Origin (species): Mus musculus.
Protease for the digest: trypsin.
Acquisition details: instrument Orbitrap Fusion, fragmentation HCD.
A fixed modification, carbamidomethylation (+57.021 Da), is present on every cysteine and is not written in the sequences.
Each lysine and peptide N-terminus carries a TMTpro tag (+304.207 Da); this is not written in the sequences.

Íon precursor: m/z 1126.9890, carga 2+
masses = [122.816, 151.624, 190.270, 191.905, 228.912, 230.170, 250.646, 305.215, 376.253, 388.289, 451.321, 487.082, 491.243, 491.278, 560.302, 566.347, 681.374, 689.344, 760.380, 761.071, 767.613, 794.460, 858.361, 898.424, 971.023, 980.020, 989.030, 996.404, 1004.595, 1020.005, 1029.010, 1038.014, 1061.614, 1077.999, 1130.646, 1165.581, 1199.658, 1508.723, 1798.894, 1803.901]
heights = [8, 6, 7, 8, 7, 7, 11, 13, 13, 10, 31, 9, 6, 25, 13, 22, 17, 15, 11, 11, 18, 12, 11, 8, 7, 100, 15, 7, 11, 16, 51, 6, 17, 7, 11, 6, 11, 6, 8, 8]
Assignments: {"y1 +K": 451.321, "y2 +D": 566.347, "y3 +D": 681.374, "y4 +L": 794.460, "y6 +PL": 1004.595, "y7 +G": 1061.614, "b1 +A": 376.253, "b2 +D": 491.278, "b5 +S[+79.9663]EA": 858.361, "y8-H3PO4": 1130.646, "b3-H3PO4": 560.302, "b4-H3PO4": 689.344, "b5-H3PO4": 760.380, "p-H3PO4++": 1077.999, "tag ion": 305.215}
Proposed peptide: ADS[+79.9663]EAS[+79.9663]S[+79.9663]GPLLDDK
Match confidence: 99%
Also possible: -
Mods: phosphorylation on S3, phosphorylation on S6 and phosphorylation on S7
Calculated mass: 2251.9549 Da
Precursor error: +3.8 ppm
Protein match: SLIT-ROBO Rho GTPase-activating protein 3 (Srgap3, Q812A2)
Protein's organism: Mus musculus
Order not fixed by the main ion series: S3-A5, P9-L10